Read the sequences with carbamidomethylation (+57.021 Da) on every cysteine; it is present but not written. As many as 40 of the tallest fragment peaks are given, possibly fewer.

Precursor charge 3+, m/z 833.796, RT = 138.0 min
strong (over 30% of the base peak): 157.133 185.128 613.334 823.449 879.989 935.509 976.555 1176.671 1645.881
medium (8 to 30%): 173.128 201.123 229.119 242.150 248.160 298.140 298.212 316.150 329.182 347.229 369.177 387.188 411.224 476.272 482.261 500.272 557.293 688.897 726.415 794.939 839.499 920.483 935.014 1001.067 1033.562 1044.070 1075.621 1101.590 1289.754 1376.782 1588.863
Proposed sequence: ALLDSLQLGPDSLTVHLIHEVTK, almost certain
Modified residues: none
Elemental formula: C112H187N29O35
Monoisotopic mass: 2498.3744 Da
Matched intensity: 89%
Backbone bonds with an ion: 18 of 22
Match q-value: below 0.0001
Taxon: Homo sapiens
Residues whose order the peaks leave open: A1-L2, L6-Q7, P10-D11, T22-K23
Fragment ions: 157.133 = a2 | 173.128 = int(SL-CO) | 185.128 = b2 | 201.123 = int(SL) | 229.119 = int(LD) | 242.150 = int(LQ) | 248.160 = y2 | 298.140 = int(LDS-H2O) | 298.212 = b3 | 316.150 = int(LDS) | 329.182 = int(SLQ) | 347.229 = y3 | 476.272 = y4 | 482.261 = b5-H2O | 500.272 = b5 | 613.334 = y5 | 688.897 = y12++ | 726.415 = y6 | 794.939 = y14++ | 823.449 = y15++ | 839.499 = y7 | 879.989 = y16++ | 935.509 = b18-NH3++ | 976.555 = y8 | 1044.070 = y19++ | 1075.621 = y9 | 1101.590 = y20++ | 1176.671 = y10 | 1289.754 = y11 | 1376.782 = y12 | 1588.863 = y14 | 1645.881 = y15

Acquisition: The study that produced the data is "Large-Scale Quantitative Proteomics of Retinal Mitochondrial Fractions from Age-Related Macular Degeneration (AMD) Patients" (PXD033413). Taxonomy: Homo sapiens. Sample details: material: retinal pigment epithelium, organelle-enriched fraction; clinical group: early AMD (Minnesota Grading System stage 2). Enzyme: trypsin. Analysis was carried out on Orbitrap Fusion Lumos.